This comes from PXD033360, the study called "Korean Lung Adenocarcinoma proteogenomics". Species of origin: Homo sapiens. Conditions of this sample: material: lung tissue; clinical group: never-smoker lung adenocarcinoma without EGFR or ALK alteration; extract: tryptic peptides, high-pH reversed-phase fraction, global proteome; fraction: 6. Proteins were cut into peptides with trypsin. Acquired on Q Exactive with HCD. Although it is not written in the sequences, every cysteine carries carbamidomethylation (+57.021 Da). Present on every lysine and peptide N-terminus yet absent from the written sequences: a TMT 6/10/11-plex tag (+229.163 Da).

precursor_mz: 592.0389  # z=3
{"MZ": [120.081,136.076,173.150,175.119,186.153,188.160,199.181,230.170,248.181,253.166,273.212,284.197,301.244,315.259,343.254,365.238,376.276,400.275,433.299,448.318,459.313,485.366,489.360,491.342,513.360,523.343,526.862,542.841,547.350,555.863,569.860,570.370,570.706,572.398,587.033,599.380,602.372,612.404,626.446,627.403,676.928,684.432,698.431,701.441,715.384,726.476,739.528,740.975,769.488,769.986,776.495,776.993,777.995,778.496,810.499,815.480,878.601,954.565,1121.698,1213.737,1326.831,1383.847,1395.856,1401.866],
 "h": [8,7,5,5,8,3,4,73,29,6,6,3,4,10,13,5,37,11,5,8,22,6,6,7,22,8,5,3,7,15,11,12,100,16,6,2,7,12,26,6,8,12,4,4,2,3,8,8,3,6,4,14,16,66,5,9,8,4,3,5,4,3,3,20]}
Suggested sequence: LGIILRNELM[+15.9949]K, secure
Modified residues: oxidation on M10
Molecular formula: C74[13C]8H146N18[15N]2O20S
Bonds covered: 8 of 10
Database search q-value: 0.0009
Protein: Ornithine aminotransferase, mitochondrial (OAT, P04181)
Residues: 352-362
Organism: Homo sapiens
Neutral mass: 1773.095 Da
Order not shown by the fragments: N7-E8, L9-M10
Matched peaks: 570.706 [prec-CH4SO+++] | 230.170 [intact tag] | 376.276 [y1] | 626.446 [b4] | 513.360 [b3] | 459.313 [y2-CH4SO] | 572.398 [y3-CH4SO] | 343.254 [b1] | 400.275 [b2] | 569.860 [b8++] | 315.259 [a1] | 815.480 [y5-CH4SO] | 878.601 [b6-NH3] | 739.528 [b5] | 448.318 [b6++] | 485.366 [a3] | 701.441 [y4-CH4SO] | 1121.698 [b8-NH3] | 284.197 [GII internal]